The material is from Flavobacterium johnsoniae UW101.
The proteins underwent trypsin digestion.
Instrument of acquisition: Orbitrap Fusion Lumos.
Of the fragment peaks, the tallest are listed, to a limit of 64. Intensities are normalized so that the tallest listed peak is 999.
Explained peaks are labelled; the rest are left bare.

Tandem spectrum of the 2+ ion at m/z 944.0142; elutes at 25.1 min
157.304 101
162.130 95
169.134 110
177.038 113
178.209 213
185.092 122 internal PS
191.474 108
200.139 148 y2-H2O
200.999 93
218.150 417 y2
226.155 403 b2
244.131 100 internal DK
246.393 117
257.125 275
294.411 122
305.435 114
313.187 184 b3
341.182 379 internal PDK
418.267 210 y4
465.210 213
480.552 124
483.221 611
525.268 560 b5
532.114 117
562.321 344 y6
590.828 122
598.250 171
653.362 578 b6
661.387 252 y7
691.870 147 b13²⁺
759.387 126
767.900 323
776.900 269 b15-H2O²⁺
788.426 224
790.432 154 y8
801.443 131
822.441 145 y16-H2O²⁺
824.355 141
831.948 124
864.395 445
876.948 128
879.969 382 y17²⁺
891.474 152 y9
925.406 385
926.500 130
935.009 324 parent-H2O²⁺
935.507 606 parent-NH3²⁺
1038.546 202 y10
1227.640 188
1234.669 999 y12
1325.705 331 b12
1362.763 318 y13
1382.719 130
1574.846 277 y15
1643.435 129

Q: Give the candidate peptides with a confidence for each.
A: {"KPSPDKPVFTEVGSTVAK": 0.99}

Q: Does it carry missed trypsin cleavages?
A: None.

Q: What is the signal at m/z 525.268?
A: The peak at m/z 525.268 is the ion b5, which here means the first 5 residues (KPSPD), charge 1+.

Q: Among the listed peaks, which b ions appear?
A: b2, b3, b5, b6, b12 and b13.

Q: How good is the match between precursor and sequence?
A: Computed m/z 944.0147, giving -0.6 ppm error.